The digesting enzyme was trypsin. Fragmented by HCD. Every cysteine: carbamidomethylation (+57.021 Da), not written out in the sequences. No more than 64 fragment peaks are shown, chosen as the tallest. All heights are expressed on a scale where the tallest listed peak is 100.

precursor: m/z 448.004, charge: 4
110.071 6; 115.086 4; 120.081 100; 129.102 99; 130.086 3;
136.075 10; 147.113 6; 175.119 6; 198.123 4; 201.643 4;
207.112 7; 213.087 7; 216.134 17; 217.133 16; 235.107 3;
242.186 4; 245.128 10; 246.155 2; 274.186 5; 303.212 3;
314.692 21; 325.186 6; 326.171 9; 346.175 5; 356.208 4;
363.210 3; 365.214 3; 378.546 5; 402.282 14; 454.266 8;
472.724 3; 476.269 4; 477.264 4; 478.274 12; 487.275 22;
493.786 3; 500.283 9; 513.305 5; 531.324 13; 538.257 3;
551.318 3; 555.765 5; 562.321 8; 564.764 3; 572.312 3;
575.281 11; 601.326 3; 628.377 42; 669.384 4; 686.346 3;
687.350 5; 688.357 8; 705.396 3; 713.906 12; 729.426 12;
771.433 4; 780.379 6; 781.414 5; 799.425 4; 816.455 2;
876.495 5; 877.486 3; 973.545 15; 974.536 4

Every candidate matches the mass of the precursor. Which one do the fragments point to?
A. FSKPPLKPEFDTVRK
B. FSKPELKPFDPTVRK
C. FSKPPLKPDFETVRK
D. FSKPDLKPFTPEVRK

D, i.e. FSKPDLKPFTPEVRK. Tally of matched b and y ions: 7 for A, 8 for B, 7 for C and 20 for D.

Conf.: very high, 99%
Fragment matches: 147.113 = y1; 303.212 = y2; 402.282 = y3; 201.643 = y3^2; 531.324 = y4; 628.377 = y5; 314.692 = y5^2; 729.426 = y6; 365.214 = y6^2; 876.495 = y7; 973.545 = y8; 487.275 = y8^2; 325.186 = y8^3; 551.318 = y9^2; 713.906 = y12^2; 476.269 = y12^3; 235.107 = b2; 575.281 = b5; 688.357 = b6; 816.455 = b7; 129.102 = y1-18; 130.086 = y1-17; 356.208 = y6-18^2; 478.274 = y8-18^2; 705.396 = y12-17^2; 346.175 = b3-17; 799.425 = b7-17; 572.312 = b10-18^2; 207.112 = a2; 198.123 = int SK-18; 213.087 = int PD; 216.134 = int SK; 217.133 = int PF-28; 242.186 = int LK; 245.128 = int PF; 326.171 = int PDL; 454.266 = int KPDL; 120.081 = imm(F)